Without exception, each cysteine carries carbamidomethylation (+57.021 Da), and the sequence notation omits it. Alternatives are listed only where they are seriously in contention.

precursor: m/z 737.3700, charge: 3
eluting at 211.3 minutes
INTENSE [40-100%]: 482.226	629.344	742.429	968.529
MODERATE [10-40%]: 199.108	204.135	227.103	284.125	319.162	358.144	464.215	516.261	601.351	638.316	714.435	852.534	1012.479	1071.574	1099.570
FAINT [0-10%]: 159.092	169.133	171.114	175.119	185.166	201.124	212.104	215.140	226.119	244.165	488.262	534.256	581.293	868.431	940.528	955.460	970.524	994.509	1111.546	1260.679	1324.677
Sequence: RDMIILPEMVGSMVGVYN(deam)GK
Match probability: 0.99
Runners-up: none found
Mods: deamidation on N18
Calculated mass: 2209.0945 Da
Precursor mass error: -2.9 ppm
Explained intensity: 86%
Taxon: Homo sapiens
Annotation:
| m/z | ion |
|---|---|
| 742.429 | b6 |
| 968.529 | b8 |
| 629.344 | b5 |
| 482.226 | y4 |
| 319.162 | y3 |
| 1012.479 | y10 |
| 1099.570 | b9 |
| 227.103 | internal PE |
| 638.316 | y6 |
| 204.135 | y2 |
| 714.435 | a6 |
| 358.144 | internal PEM |
| 516.261 | b4 |
| 601.351 | a5 |
| 1071.574 | a9 |
| 199.108 | internal PE-CO |
| 464.215 | y4-H2O |
| 940.528 | a8 |
| 955.460 | y9 |
| 1324.677 | b12-H2O |
| 581.293 | y5 |
| 868.431 | y8 |
| 1111.546 | y11 |

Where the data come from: The sample is from Homo sapiens. Sample conditions: material: colon mucosa biopsy (sigmoid); clinical group: ulcerative colitis (non-inflamed tissue); method: nanoLC C18, Q Exactive Plus, positive DDA, label-free. Fragmented using HCD.